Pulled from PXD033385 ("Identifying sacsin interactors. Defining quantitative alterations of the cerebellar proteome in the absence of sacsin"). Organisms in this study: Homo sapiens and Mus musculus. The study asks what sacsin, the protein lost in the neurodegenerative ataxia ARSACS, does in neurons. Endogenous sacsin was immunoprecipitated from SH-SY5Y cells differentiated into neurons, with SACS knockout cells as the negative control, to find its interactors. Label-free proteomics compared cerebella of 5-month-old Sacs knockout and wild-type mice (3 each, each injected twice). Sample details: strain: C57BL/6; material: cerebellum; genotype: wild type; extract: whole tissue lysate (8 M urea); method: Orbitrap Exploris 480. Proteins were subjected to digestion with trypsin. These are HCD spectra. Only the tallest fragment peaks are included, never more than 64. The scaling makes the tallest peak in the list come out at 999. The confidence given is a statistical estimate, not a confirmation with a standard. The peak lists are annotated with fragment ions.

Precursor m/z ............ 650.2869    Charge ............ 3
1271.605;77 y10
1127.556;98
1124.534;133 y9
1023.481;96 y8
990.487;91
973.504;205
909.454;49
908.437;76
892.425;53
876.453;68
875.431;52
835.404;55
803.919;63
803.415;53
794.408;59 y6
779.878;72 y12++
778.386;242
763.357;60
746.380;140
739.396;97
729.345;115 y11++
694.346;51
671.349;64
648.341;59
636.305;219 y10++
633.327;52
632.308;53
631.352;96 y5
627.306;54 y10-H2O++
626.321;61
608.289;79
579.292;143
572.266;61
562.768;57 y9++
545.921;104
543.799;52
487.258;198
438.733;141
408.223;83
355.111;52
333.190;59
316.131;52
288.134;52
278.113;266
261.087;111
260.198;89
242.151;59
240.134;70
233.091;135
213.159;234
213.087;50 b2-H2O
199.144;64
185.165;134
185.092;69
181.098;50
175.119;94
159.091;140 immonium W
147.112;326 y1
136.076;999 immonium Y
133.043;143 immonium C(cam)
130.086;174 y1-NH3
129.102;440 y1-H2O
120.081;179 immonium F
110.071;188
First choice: ETC(cam)TWFTDNYEQARK
Probability: 0.99
Elemental formula: C84H121N23O29S
Error: -1.7 ppm
Bond coverage: 8 of 14
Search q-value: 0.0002
Protein: GDP-L-fucose synthase (Gfus, P23591)
Protein positions: 307-321
Protein's organism: Mus musculus
Order taken from the database: E1-C3, D8-N9, E11-R14